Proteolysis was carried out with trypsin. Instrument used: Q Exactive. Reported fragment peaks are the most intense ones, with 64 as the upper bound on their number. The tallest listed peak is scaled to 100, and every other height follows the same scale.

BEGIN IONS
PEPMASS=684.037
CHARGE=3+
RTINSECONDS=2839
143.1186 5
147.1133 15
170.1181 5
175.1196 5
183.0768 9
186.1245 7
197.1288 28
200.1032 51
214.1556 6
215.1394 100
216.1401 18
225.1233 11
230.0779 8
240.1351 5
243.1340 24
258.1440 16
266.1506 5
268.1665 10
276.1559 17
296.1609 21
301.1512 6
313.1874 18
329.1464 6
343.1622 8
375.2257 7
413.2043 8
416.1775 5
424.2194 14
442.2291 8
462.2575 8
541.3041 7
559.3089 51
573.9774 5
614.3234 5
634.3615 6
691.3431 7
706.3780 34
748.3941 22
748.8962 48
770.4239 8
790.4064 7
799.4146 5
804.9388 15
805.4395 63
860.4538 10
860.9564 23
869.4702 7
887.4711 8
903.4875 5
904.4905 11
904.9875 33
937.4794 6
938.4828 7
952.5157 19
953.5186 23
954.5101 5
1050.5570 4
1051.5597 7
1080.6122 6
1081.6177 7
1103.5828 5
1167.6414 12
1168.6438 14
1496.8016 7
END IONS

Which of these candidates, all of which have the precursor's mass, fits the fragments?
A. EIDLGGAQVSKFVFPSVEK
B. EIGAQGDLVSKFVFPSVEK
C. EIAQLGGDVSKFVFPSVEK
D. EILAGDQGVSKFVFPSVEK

C = EIAQLGGDVSKFVFPSVEK.

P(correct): 99%
Fragment annotation:
ion	m/z
a2	215.14
y7	805.44
int(AQ)	200.10
y5	559.31
y6	706.38
b2	243.13
y8 isotope	953.52
y14²⁺	748.39
b3-H2O	296.16
y8	952.52
int(IAQ)	313.19
a2 isotope	216.14
y2	276.16
y2-H2O	258.14
y1	147.11
y15²⁺	804.94
b4-H2O	424.22
y10 isotope	1168.64
y10	1167.64
b2-H2O	225.12
y17²⁺	904.49
y16-NH3²⁺	860.45
int(GGD)	230.08
y4	462.26
b4	442.23
int(PSVE)	413.20
int(LGGD)	343.16
y9 isotope	1081.62
y3	375.23
y5-H2O	541.30
int(GGDV)	329.15
y9	1080.61
b12-H2O²⁺	614.32